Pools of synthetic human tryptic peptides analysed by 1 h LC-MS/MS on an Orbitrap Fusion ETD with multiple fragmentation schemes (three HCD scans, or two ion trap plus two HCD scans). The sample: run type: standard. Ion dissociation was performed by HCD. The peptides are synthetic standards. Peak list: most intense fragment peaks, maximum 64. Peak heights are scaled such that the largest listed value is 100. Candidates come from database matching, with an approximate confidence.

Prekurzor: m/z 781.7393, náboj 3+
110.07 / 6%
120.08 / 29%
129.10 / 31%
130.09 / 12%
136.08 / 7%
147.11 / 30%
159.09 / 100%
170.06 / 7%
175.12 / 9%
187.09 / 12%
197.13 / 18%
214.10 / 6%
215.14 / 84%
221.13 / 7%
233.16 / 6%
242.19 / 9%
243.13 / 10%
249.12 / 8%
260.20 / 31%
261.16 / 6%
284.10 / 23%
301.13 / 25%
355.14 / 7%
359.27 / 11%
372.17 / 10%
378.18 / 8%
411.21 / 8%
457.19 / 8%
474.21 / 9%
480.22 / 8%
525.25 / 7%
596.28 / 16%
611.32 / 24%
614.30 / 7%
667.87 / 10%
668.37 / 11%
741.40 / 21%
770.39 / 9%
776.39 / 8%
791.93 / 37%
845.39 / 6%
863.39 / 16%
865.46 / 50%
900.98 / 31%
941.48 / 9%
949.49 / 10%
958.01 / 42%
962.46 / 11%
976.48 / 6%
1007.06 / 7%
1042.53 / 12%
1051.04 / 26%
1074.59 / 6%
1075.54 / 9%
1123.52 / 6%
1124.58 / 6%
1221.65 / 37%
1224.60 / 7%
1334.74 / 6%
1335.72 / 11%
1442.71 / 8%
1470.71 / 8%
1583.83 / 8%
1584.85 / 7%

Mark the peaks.
imm(F) 120.08
y1-H2O 129.10
y1-NH3 130.09
imm(Y) 136.08
y1 147.11
imm(W) 159.09
a2 215.14
internal FT-CO 221.13
internal FL-CO 233.16
y2-H2O 242.19
b2 243.13
internal FT 249.12
y2 260.20
internal FL 261.16
internal WN 301.13
y3 359.27
internal WNA 372.17
b3-H2O 411.21
b4-H2O 525.25
b5-H2O 596.28
y10(2+) 611.32
b5 614.30
y11(2+) 667.87
y11(2+) isotope 668.37
y12(2+) 741.40
y13(2+) 791.93
b7-NH3 845.39
y14(2+) 865.46
y15(2+) 900.98
y16-NH3(2+) 949.49
y16(2+) 958.01
y17-NH3(2+) 1042.53
y17(2+) 1051.04
y9 1124.58
y10 1221.65
y11 1334.74

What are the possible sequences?
EIWNAFTFLPERSYTEVLK (99%)

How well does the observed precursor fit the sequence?
The expected m/z is 781.7388, making the error +0.6 ppm.

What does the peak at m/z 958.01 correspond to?
m/z 958.01, ion y16(2+), the last 16 residues (NAFTFLPERSYTEVLK), charge 2+.

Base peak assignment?
Assignment for m/z 159.09: imm(W), i.e. the immonium ion of tryptophan.